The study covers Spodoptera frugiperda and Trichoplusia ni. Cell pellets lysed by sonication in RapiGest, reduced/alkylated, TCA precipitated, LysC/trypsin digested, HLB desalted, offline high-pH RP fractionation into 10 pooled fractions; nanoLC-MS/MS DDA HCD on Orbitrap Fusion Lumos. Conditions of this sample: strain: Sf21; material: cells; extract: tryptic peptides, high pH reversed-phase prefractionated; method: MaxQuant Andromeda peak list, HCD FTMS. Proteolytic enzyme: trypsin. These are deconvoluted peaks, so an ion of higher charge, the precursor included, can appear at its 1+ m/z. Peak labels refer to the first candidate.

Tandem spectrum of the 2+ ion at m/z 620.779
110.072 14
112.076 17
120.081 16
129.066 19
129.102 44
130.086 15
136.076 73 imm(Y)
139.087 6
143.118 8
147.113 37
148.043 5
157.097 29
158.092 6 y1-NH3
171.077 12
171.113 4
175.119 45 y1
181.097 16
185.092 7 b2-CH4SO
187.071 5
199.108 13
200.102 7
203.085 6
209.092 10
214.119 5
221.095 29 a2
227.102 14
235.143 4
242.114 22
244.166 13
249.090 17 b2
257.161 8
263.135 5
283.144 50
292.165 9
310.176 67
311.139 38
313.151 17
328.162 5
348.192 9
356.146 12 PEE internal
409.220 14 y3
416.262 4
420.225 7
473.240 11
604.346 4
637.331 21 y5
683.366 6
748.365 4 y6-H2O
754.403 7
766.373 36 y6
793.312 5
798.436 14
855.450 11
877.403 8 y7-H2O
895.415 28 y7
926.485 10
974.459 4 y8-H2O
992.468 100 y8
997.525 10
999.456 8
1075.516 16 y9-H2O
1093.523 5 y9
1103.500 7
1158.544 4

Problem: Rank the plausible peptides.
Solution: M[Oxidation]TPEEVEAYR
Confidence: 99%

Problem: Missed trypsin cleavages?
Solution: It has none.

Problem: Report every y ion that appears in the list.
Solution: y1, y3, y5, y6, y7, y8 and y9.

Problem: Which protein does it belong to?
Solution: Probable ATP-dependent RNA helicase DDX46 (LOC118271814, A0A9R0D888, Spodoptera frugiperda), residues 341 to 350 (not unique: other genes encoding it, 2).